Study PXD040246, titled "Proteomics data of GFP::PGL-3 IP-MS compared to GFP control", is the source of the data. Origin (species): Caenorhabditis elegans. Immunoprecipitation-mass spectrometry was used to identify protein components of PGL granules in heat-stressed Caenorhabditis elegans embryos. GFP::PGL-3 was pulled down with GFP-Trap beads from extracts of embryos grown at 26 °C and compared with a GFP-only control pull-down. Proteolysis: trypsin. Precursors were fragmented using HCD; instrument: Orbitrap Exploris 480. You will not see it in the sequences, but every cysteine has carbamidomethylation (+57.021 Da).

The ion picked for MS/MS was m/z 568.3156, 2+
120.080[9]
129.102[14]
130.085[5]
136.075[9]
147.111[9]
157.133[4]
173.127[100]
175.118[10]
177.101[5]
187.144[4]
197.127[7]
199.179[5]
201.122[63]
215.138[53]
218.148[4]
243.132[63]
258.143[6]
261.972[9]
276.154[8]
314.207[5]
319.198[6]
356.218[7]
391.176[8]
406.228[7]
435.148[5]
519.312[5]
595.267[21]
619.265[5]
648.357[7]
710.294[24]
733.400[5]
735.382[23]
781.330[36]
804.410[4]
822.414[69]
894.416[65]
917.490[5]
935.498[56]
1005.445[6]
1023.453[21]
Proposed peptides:
1. SLLSSELSTAK: near certain
PTMs: none
Chemical formula: C48H86N12O19
Error: +3.0 ppm
Share of listed intensity explained: 64%
Bond coverage: 9 of 10
Measured neutral mass: 1134.617 Da
Marked peaks: a2 = 173.127 | y8 = 822.414 | int. EL = 243.132 | b2 = 201.122 | y9 = 935.498 | int. EL-CO = 215.138 | y7 = 735.382 | y1-H2O = 129.102 | y1 = 147.111 | y4 = 406.228 | y6 = 648.357 | y3 = 319.198 | y5 = 519.312 | b3 = 314.207 | y1-NH3 = 130.085 | y9-H2O = 917.490 | y2 = 218.148 | y8-H2O = 804.410